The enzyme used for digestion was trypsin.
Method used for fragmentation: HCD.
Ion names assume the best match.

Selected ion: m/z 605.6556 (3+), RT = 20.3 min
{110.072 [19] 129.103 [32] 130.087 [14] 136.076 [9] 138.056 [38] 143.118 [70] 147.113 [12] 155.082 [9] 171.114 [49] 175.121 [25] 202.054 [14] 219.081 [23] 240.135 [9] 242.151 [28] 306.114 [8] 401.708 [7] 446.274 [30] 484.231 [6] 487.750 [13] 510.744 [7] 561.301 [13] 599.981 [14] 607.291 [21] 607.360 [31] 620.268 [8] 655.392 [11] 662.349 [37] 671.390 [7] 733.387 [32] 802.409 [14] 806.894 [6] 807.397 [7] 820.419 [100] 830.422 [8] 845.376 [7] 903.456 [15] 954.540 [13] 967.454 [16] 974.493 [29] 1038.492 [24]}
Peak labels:
175.121: y1
401.708: y6++
599.981: precursor-NH3+++
671.390: b6
802.409: y6
Proposed peptide: RLSSINVENVEENRR (60%); alternatively anything else (40%)
Observed mass: 1813.945 Da
Probable co-eluting peptide: AVAM[Oxidation]SATDGLTR, charge 2, m/z 604.80; its peaks: b2 171.114, b3 242.151, y4 446.274, y5 561.301, y6 662.349, y7 733.387, y8 820.419, y9 967.454, y10 1038.492